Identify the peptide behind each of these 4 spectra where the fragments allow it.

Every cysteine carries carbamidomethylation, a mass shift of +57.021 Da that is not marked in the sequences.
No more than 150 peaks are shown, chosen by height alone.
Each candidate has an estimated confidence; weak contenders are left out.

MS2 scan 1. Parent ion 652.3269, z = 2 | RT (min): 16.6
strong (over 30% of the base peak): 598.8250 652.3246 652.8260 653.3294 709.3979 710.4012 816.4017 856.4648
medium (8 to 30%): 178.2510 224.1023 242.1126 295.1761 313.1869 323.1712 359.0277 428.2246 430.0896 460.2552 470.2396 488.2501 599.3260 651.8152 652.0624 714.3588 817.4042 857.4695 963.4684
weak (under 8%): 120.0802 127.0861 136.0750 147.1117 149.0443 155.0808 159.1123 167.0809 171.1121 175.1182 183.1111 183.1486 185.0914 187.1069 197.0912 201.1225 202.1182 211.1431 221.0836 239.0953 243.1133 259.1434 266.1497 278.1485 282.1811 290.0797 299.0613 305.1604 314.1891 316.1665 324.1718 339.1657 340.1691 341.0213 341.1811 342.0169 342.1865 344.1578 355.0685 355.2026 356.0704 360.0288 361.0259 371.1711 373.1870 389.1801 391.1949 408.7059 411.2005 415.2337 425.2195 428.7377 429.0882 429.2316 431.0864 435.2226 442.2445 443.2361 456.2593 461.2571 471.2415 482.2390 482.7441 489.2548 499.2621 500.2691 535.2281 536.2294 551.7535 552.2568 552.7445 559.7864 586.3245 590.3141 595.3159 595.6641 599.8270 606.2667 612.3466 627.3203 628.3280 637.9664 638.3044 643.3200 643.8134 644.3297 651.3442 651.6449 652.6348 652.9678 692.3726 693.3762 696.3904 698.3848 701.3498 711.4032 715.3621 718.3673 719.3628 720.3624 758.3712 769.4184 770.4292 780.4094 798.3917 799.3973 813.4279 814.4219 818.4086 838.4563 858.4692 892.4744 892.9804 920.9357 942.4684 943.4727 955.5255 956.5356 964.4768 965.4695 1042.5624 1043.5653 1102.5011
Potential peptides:
  GPSVFPLAP(+15.99)CSR	70%
Peaks accounted for: parent 2+ = 652.3246, parent 2+ iso1 = 652.8260, parent 2+ iso2 = 653.3294, y7 = 816.4017, b5-H2O = 470.2396, b4-H2O = 323.1712, b3-H2O = 224.1023, b5 = 488.2501, y7 iso1 = 817.4042, b3 = 242.1126, y8 = 963.4684, a5 = 460.2552, a4 = 313.1869, b4 = 341.1811, b2 = 155.0808, y8 iso1 = 964.4768, y1 = 175.1182, b5-H2O iso1 = 471.2415, a2 = 127.0861, b8 = 769.4184, y4 = 535.2281, F immonium = 120.0802, y7 2+ = 408.7059, b5 iso1 = 489.2548, y8 2+ = 482.2390, a5 iso1 = 461.2571, parent-H2O 2+ = 643.3200, y7 iso2 = 818.4086, internal PLA = 282.1811, y5 = 606.2667, y8 2+ iso1 = 482.7441, b4-H2O iso1 = 324.1718, a4 iso1 = 314.1891, parent-NH3 2+ = 643.8134, b3 iso1 = 243.1133, b4 iso1 = 342.1865, y7-H2O = 798.3917, b7 = 698.3848, y7-H2O iso1 = 799.3973, y4 iso1 = 536.2294

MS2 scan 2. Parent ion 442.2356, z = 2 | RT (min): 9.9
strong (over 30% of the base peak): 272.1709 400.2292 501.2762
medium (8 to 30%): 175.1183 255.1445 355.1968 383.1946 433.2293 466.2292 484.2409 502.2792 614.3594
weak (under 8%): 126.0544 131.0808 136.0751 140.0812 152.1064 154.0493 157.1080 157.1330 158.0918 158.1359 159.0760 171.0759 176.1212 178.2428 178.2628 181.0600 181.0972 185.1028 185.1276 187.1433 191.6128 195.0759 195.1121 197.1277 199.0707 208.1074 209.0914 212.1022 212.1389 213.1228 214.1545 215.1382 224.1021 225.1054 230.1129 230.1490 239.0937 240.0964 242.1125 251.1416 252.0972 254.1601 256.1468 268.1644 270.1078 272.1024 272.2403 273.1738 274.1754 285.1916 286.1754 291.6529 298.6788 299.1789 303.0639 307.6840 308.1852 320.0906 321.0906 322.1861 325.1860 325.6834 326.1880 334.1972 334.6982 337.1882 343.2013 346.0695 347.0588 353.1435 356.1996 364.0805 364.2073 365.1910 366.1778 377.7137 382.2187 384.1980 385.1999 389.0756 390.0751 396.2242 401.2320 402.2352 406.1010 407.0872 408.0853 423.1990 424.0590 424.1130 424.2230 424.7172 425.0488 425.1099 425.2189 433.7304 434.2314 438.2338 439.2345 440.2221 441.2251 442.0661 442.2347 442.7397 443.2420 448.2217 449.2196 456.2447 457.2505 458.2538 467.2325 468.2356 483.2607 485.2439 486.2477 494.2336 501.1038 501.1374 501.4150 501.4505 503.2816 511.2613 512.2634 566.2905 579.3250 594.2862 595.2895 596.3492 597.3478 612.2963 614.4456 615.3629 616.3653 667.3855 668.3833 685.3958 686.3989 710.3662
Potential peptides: no reliable match

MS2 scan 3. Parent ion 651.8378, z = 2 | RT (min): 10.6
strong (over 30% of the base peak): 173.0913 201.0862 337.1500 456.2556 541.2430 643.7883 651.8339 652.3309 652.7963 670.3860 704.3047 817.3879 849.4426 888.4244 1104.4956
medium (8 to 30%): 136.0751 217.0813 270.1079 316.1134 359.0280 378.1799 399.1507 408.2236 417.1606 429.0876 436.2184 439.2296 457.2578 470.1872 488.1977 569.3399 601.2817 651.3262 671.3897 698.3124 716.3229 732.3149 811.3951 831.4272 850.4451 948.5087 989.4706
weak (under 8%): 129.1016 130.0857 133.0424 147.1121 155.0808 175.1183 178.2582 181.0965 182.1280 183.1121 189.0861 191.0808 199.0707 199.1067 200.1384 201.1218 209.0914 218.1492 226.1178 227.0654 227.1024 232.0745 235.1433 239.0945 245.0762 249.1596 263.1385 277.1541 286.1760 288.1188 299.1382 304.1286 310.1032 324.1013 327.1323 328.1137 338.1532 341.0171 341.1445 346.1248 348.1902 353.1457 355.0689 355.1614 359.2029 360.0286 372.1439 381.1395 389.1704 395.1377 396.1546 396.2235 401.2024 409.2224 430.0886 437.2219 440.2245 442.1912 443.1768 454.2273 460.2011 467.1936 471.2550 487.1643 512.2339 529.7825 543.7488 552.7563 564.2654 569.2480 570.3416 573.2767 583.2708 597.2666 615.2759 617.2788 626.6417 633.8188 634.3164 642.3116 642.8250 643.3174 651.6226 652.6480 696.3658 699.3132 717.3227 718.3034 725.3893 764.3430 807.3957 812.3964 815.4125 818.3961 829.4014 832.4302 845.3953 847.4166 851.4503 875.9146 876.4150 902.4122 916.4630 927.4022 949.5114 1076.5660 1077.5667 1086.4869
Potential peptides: no confident match

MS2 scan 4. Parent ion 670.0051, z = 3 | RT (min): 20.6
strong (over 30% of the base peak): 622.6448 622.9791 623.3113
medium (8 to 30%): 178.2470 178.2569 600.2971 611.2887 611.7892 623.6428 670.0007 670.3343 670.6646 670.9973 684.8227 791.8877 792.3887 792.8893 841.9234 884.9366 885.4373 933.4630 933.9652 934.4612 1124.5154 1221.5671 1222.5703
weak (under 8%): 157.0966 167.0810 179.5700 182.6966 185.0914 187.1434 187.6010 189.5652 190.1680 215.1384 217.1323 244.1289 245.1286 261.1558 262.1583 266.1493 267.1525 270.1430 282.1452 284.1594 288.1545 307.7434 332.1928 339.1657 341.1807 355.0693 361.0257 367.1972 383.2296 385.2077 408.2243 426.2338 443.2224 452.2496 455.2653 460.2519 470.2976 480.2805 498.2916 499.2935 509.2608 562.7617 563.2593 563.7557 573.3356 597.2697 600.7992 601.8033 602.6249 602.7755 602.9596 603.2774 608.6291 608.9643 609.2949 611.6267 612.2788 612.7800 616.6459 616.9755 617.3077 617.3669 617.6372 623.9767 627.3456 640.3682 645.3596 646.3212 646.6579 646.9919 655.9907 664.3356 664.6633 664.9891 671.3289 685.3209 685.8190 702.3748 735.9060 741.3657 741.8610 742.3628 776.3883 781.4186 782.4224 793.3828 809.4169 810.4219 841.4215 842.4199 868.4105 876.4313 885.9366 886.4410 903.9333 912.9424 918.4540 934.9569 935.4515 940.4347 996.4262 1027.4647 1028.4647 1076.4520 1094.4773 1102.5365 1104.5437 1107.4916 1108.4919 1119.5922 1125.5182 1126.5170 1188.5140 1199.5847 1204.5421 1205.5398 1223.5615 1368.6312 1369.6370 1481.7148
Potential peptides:
  AAPSVTLFPPSSEELQANK, carrying a sodium ion in place of a proton (+21.982 Da) at an undetermined site	90%
Peaks accounted for: y17 3+ iso1 = 622.9791, y17 3+ = 622.6448, y17 3+ iso2 = 623.3113, parent 3+ iso2 = 670.6646, y17 3+ iso3 = 623.6428, parent 3+ iso3 = 670.9973, y17 2+ iso2 = 934.4612, y17 2+ iso1 = 933.9652, y11 2+ = 611.2887, y11 = 1221.5671, y14 2+ iso1 = 792.3887, y17 2+ = 933.4630, y14 2+ = 791.8877, y10 = 1124.5154, parent 3+ iso1 = 670.3343, y16 2+ iso1 = 885.4373, y11 2+ iso1 = 611.7892, y11 iso1 = 1222.5703, y12 2+ = 684.8227, y16 2+ = 884.9366, parent 3+ = 670.0007, y14 2+ iso2 = 792.8893, y15 2+ iso1 = 841.9234, internal PSV-H2O = 266.1493, y10 iso1 = 1125.5182, y16 2+ iso2 = 885.9366, y17 2+ iso3 = 934.9569, y15 2+ = 841.4215, y12 2+ iso2 = 685.8190, y13 2+ = 741.3657, y10 2+ = 562.7617, y12 2+ iso1 = 685.3209, internal PSVTL = 498.2916, internal PSVTLF = 645.3596, y12 = 1368.6312, y13 2+ iso2 = 742.3628, internal PSVT = 385.2077, internal PSV = 284.1594, y3 = 332.1928, b5-H2O = 408.2243, y15 2+ iso2 = 842.4199, y2 = 261.1558, y11-NH3 = 1204.5421, y11-NH3 2+ iso1 = 603.2774, y9 = 1027.4647, y18 3+ iso1 = 646.6579, y2-NH3 = 244.1289, y10 iso2 = 1126.5170, y18 3+ iso2 = 646.9919, y13 2+ iso1 = 741.8610, y13 = 1481.7148, parent-NH3 3+ = 664.3356, y16-NH3 2+ = 876.4313, y4 = 460.2519, y11-NH3 2+ = 602.7755, b5 = 426.2338, internal PSVTL iso1 = 499.2935, y10-NH3 = 1107.4916, y11-NH3 iso1 = 1205.5398, y4-NH3 = 443.2224, y8 = 940.4347, y12 iso1 = 1369.6370, y9 iso1 = 1028.4647, internal SVT-H2O = 270.1430, y5 = 573.3356, y6 = 702.3748, b7 = 640.3682, y16 2+ iso3 = 886.4410, y10 2+ iso2 = 563.7557, y10 2+ iso1 = 563.2593, y18 3+ = 646.3212, internal LFPP = 455.2653, internal SVT = 288.1545, internal PPS = 282.1452, internal PSV-H2O iso1 = 267.1525, y2 iso1 = 262.1583

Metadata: The biological material was derived from Homo sapiens. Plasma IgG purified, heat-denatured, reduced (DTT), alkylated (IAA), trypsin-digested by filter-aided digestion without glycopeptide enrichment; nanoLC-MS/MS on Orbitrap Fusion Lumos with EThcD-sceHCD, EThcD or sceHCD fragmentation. The peptides come from proteins digested with trypsin. Fragmentation: HCD; instrument: Orbitrap Fusion Lumos.